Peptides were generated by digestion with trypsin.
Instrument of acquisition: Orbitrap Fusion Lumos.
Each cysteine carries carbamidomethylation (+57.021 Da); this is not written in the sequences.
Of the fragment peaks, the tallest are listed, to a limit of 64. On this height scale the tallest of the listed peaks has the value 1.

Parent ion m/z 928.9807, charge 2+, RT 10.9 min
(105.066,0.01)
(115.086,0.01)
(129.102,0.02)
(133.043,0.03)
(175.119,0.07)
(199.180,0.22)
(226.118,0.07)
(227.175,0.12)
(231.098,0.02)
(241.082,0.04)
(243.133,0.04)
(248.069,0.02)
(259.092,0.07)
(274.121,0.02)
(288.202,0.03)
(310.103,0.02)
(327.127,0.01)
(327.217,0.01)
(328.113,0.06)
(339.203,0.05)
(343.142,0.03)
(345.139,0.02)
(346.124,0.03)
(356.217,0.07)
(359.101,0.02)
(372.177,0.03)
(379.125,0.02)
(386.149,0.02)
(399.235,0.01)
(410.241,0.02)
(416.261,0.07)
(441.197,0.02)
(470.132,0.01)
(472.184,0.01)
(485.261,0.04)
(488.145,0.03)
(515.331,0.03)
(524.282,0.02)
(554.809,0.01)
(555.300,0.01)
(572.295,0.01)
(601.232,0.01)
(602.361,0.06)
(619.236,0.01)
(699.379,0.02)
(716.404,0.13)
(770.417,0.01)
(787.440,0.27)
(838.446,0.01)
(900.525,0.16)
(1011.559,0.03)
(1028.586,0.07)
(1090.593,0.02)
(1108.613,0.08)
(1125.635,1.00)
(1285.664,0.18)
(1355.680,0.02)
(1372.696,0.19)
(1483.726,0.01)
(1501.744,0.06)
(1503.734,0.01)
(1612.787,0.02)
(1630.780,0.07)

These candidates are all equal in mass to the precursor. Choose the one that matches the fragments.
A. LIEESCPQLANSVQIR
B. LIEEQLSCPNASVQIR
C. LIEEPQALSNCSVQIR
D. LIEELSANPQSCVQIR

The answer is A.

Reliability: secure, 99%
Explained peaks: {"175.119": "y1 +R", "288.202": "y2 +I", "416.261": "y3 +Q", "515.331": "y4 +V", "602.361": "y5 +S", "716.404": "y6 +N", "787.440": "y7 +A", "900.525": "y8 +L", "1028.586": "y9 +Q", "1125.635": "y10 +P", "1285.664": "y11 +C", "1372.696": "y12 +S", "1501.744": "y13 +E", "1630.780": "y14 +E", "227.175": "b2 +LI", "356.217": "b3 +E", "485.261": "b4 +E", "572.295": "b5 +S", "399.235": "y3-NH3", "699.379": "y6-NH3", "770.417": "y7-NH3", "1011.559": "y9-NH3", "1108.613": "y10-NH3", "554.809": "y10-NH3²⁺", "1355.680": "y12-NH3", "1483.726": "y13-H2O", "199.180": "a2", "226.118": "int PQ", "231.098": "int EE-CO", "241.082": "int EE-H2O", "243.133": "int IE", "248.069": "int SC", "259.092": "int EE", "328.113": "int EES-H2O", "339.203": "int PQL", "346.124": "int EES", "372.177": "int IEE", "386.149": "int CPQ", "410.241": "int PQLA", "524.282": "int PQLAN", "133.043": "immonium C(cam)"}